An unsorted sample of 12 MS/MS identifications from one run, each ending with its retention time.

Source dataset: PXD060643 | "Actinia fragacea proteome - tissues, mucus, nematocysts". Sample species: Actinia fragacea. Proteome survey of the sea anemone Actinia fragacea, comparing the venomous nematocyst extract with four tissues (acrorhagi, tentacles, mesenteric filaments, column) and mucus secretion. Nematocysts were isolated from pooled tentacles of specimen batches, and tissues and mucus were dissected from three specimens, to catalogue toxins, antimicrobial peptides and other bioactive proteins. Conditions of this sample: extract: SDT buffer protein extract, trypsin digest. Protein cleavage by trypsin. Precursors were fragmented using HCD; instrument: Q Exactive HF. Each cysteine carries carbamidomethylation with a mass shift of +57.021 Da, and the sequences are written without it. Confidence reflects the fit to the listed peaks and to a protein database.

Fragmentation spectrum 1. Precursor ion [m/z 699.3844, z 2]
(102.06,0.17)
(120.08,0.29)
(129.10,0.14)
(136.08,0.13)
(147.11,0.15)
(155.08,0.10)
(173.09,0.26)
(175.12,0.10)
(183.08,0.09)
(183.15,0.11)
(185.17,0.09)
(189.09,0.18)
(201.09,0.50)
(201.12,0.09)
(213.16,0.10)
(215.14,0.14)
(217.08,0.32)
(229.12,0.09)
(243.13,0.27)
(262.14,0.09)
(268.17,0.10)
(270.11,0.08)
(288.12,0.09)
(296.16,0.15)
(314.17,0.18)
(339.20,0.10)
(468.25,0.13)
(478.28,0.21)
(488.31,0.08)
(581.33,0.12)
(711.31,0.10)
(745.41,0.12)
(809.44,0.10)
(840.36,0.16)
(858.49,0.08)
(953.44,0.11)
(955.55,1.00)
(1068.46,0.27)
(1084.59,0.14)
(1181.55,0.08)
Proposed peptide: EALEPIQELLDK
Reliability: 0.99
Close rivals: none in contention
Marked peaks:
y1: 147.11
y2: 262.14
y4: 488.31
y6: 745.41
y7: 858.49
y8: 955.55
y8^2: 478.28
y9: 1084.59
b2: 201.09
b3: 314.17
y1-18: 129.10
b2-18: 183.08
b3-18: 296.16
a1: 102.06
a2: 173.09
internal-LD-28: 201.12
internal-LE-28: 215.14
internal-LD: 229.12
internal-LE: 243.13
internal-PIQ: 339.20
internal-EPIQ: 468.25
internal-PIQEL: 581.33
RT: 67.1 min

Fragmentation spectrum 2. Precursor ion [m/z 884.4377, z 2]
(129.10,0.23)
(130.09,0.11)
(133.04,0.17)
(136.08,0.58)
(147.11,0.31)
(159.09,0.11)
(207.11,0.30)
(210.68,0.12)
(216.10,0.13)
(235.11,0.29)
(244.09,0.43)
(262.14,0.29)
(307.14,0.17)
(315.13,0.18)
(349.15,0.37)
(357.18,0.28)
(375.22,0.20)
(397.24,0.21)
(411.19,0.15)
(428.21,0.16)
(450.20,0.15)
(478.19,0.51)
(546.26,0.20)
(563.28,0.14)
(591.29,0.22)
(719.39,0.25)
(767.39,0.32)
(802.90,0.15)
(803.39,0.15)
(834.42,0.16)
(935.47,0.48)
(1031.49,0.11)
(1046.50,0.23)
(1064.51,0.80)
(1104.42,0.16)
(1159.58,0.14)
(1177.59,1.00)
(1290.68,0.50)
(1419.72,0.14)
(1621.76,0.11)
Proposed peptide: YANELLETDKTDLDK
Reliability: 0.99
Close rivals: none in contention
Marked peaks:
y1: 147.11
y2: 262.14
y3: 375.22
y6: 719.39
y7: 834.42
y8: 935.47
y9: 1064.51
y11: 1290.68
y12: 1419.72
y13^2: 767.39
y14^2: 802.90
b2: 235.11
b3: 349.15
b4: 478.19
b14: 1621.76
y1-18: 129.10
y1-17: 130.09
y9-18: 1046.50
a2: 207.11
a4: 450.20
internal-NE-28: 216.10
internal-NE: 244.09
internal-ANE: 315.13
internal-NEL: 357.18
internal-ANEL: 428.21
imm Y: 136.08
RT: 36.7 min

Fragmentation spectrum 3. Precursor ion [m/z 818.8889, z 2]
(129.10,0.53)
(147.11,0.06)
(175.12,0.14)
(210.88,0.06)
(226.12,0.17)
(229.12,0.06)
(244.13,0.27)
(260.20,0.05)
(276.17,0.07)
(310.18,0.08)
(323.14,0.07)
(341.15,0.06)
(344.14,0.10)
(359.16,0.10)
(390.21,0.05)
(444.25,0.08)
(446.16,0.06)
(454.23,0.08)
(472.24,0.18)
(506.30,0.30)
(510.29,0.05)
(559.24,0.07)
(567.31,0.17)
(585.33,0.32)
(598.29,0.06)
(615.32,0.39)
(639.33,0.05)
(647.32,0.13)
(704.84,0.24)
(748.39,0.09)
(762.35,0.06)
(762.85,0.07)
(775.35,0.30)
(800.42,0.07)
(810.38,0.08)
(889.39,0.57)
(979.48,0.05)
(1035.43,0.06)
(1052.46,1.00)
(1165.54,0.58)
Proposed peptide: IDDKLYNCPQNTR
Reliability: 0.90
Close rivals: none in contention
Marked peaks:
y1: 175.12
y2: 276.17
y3: 390.21
y5: 615.32
y6: 775.35
y7: 889.39
y8: 1052.46
y9: 1165.54
y10^2: 647.32
y11^2: 704.84
y12^2: 762.35
b2: 229.12
b3: 344.14
b4: 472.24
b5: 585.33
b6: 748.39
y5-17: 598.29
y8-17: 1035.43
b4-18: 454.23
b5-18: 567.31
a4: 444.25
p-17^2: 810.38
internal-PQ: 226.12
internal-DK: 244.13
internal-DDK: 359.16
y12^2 isotope: 762.85
RT: 21.9 min

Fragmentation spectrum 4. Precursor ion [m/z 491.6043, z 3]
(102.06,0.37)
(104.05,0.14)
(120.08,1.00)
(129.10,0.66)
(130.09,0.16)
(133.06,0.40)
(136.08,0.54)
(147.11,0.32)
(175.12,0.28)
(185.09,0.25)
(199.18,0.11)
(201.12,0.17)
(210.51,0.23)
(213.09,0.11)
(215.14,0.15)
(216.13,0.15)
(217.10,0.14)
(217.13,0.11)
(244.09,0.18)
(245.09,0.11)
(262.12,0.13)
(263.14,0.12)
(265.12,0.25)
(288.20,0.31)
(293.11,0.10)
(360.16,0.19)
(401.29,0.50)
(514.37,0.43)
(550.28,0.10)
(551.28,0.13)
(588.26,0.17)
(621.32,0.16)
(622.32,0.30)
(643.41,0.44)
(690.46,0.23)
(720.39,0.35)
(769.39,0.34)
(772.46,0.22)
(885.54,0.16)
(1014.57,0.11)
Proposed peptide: DQSKEIEELLLR
Reliability: 0.99
Close rivals: none in contention
Marked peaks:
y1: 175.12
y2: 288.20
y3: 401.29
y4: 514.37
y5: 643.41
y6: 772.46
y7: 885.54
y8: 1014.57
b2: 244.09
b5: 588.26
imm E: 102.06
RT: 59.9 min

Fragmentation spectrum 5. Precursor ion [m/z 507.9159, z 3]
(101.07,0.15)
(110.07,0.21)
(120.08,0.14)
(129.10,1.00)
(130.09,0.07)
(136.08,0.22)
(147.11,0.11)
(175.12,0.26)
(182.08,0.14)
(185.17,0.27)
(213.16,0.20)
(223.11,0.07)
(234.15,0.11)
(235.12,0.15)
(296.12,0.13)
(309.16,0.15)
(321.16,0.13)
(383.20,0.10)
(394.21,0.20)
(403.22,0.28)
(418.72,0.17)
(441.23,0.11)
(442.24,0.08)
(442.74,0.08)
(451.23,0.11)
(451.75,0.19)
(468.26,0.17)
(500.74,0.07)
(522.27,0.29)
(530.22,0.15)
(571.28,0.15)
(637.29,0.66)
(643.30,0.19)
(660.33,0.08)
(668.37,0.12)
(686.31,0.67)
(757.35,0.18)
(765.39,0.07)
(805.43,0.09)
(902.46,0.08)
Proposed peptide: DRAVEDAKDAFER
Reliability: 0.99
Close rivals: none in contention
Marked peaks:
y1: 175.12
y3: 451.23
y4: 522.27
y5: 637.29
y6: 765.39
y6^2: 383.20
y7^2: 418.72
b4: 442.24
b5: 571.28
b6: 686.31
b7: 757.35
b9^2: 500.74
imm F: 120.08
RT: 24.0 min

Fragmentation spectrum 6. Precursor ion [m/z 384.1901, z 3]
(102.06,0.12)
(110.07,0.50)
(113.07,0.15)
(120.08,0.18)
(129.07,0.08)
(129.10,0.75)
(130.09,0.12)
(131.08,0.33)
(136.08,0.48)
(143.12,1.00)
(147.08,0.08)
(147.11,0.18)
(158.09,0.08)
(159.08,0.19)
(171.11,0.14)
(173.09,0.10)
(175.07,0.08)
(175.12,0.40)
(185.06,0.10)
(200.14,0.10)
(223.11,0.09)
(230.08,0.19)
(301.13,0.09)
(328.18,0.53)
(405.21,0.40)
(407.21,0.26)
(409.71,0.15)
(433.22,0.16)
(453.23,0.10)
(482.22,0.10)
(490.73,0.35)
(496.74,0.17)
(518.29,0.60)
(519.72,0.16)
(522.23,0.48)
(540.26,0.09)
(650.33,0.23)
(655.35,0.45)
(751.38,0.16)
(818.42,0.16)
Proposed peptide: ASSSYHITER
Reliability: 0.99
Close rivals: none in contention
Marked peaks:
y1: 175.12
y3: 405.21
y4: 518.29
y5: 655.35
y5^2: 328.18
y6: 818.42
y6^2: 409.71
y7^2: 453.23
y8^2: 496.74
y9^2: 540.26
b2: 159.08
y1-17: 158.09
a2: 131.08
internal-SS-28: 147.08
internal-SS: 175.07
internal-YH: 301.13
imm E: 102.06
imm H: 110.07
imm Y: 136.08
RT: 10.6 min

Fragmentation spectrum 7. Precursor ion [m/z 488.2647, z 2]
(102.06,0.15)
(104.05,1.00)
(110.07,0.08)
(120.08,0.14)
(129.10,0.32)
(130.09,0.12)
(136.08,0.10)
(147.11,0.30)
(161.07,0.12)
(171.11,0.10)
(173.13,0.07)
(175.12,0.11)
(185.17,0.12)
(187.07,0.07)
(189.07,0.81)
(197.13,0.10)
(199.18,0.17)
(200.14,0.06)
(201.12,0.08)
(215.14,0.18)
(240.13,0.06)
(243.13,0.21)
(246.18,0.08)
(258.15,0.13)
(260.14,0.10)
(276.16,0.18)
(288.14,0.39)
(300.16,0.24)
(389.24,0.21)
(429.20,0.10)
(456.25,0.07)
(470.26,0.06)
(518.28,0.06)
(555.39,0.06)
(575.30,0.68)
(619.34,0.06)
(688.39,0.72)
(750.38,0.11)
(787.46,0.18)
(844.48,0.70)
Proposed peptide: MGVIGELEK
Reliability: 0.99
Close rivals: none in contention
Marked peaks:
y1: 147.11
y2: 276.16
y3: 389.24
y4: 518.28
y5: 575.30
y6: 688.39
y7: 787.46
y8: 844.48
b2: 189.07
b3: 288.14
y1-18: 129.10
y1-17: 130.09
y2-18: 258.15
a2: 161.07
a3: 260.14
internal-IG: 171.11
internal-GE: 187.07
internal-EL-28: 215.14
internal-EL: 243.13
internal-IGE: 300.16
internal-GELE: 429.20
imm E: 102.06
imm M: 104.05
RT: 37.9 min

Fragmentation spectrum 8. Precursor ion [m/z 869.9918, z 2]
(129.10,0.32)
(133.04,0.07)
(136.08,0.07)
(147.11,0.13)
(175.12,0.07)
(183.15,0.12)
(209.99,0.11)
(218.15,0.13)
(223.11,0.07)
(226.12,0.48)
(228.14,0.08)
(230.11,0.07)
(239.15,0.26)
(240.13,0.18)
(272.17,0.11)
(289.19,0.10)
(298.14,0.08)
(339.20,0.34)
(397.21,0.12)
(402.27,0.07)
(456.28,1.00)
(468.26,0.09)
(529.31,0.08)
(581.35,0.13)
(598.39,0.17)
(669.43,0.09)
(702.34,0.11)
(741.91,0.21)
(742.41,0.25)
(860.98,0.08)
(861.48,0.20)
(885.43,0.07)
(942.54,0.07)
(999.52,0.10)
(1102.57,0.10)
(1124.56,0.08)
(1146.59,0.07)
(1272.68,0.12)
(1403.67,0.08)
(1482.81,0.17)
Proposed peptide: QKPIGLCCIAPVLAAK
Reliability: 0.99
Close rivals: none in contention
Marked peaks:
y1: 147.11
y2: 218.15
y3: 289.19
y4: 402.27
y6: 598.39
y7: 669.43
y9: 942.54
y10: 1102.57
y12: 1272.68
y14: 1482.81
y14^2: 741.91
y1-18: 129.10
b2-18: 239.15
b2-17: 240.13
b10-17: 1124.56
p-18^2: 860.98
p-17^2: 861.48
imm C(cam): 133.04
y14^2 isotope: 742.41
RT: 50.1 min

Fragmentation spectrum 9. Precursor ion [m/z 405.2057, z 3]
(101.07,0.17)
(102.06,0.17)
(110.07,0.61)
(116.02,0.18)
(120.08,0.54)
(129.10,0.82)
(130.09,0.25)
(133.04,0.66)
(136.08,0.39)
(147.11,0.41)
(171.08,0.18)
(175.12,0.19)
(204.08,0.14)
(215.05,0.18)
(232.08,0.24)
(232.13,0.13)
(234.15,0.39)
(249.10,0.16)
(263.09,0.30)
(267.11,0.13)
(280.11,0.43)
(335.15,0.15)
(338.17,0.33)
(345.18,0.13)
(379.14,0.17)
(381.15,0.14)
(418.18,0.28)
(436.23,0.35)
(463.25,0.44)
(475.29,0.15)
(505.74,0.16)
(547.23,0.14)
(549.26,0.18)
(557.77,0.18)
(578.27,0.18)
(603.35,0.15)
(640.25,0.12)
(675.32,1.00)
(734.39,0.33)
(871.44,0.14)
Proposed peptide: VNEHMQLQSK
Reliability: 0.99
Close rivals: none in contention
Marked peaks:
y1: 147.11
y2: 234.15
y4: 475.29
y5: 603.35
y6: 734.39
y7: 871.44
y7^2: 436.23
y9^2: 557.77
y1-18: 129.10
y1-17: 130.09
y3-17: 345.18
y9-17^2: 549.26
internal-NEH: 381.15
imm Q: 101.07
imm E: 102.06
imm H: 110.07
RT: 12.5 min

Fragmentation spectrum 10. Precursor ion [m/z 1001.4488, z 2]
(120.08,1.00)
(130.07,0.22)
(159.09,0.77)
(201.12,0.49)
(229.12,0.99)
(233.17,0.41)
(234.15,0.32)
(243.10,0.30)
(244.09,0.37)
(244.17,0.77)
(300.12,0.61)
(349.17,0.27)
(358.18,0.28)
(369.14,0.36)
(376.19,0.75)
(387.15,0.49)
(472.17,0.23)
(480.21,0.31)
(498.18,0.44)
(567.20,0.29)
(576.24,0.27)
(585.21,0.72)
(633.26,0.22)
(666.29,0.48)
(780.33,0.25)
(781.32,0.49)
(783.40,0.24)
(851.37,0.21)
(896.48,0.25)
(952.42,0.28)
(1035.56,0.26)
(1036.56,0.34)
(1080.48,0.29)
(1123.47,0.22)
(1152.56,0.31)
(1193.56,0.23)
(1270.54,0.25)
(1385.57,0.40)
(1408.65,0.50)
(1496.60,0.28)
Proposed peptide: EVFIQDFDQVDWMDSK
Reliability: 0.99
Close rivals: none in contention
Marked peaks:
y2: 234.15
y3: 349.17
y4: 480.21
y5: 666.29
y6: 781.32
y9: 1123.47
y10: 1270.54
y11: 1385.57
b2: 229.12
b3: 376.19
y12-17: 1496.60
b3-18: 358.18
a2: 201.12
internal-QD: 244.09
imm F: 120.08
imm W: 159.09
RT: 74.9 min

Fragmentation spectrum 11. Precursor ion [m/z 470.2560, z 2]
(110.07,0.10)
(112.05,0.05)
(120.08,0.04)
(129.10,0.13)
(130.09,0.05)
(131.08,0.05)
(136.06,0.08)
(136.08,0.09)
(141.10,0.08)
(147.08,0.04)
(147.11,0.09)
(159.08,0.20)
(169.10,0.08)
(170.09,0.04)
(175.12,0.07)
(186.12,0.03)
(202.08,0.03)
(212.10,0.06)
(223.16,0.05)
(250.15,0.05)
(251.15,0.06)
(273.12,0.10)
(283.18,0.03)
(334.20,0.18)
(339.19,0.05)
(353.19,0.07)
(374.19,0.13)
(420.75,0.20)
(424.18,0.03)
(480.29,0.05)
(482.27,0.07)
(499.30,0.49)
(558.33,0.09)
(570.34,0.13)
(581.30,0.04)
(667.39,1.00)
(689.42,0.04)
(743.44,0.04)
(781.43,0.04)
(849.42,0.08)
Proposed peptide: TGNPAPNIR
Reliability: 0.99
Close rivals: none in contention
Marked peaks:
y1: 175.12
y4: 499.30
y4^2: 250.15
y5: 570.34
y6: 667.39
y6^2: 334.20
y7: 781.43
b2: 159.08
b3: 273.12
y4-17: 482.27
b5-17: 424.18
a2: 131.08
internal-PA-28: 141.10
internal-PA: 169.10
internal-NP: 212.10
RT: 14.7 min

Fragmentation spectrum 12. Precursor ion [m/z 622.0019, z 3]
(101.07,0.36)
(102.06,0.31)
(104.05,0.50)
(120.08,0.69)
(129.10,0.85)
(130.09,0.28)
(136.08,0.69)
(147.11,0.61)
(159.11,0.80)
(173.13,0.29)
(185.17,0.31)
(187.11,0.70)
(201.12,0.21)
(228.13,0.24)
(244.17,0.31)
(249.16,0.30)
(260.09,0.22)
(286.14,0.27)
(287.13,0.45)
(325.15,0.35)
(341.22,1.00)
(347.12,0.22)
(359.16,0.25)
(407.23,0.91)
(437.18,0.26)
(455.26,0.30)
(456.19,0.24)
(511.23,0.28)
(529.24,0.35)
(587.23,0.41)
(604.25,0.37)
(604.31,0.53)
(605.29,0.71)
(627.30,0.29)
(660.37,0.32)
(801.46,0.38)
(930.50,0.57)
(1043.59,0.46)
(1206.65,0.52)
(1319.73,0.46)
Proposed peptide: VSSDGVLYIEAFKNPPK
Reliability: 0.99
Close rivals: none in contention
Marked peaks:
y1: 147.11
y2: 244.17
y3: 341.22
y4: 455.26
y4^2: 228.13
y7: 801.46
y8: 930.50
y9: 1043.59
y10: 1206.65
y11: 1319.73
y11^2: 660.37
b2: 187.11
y1-18: 129.10
y1-17: 130.09
a2: 159.11
internal-SDG: 260.09
internal-SSDG: 347.12
internal-SDGV: 359.16
imm E: 102.06
imm F: 120.08
imm Y: 136.08
RT: 51.5 min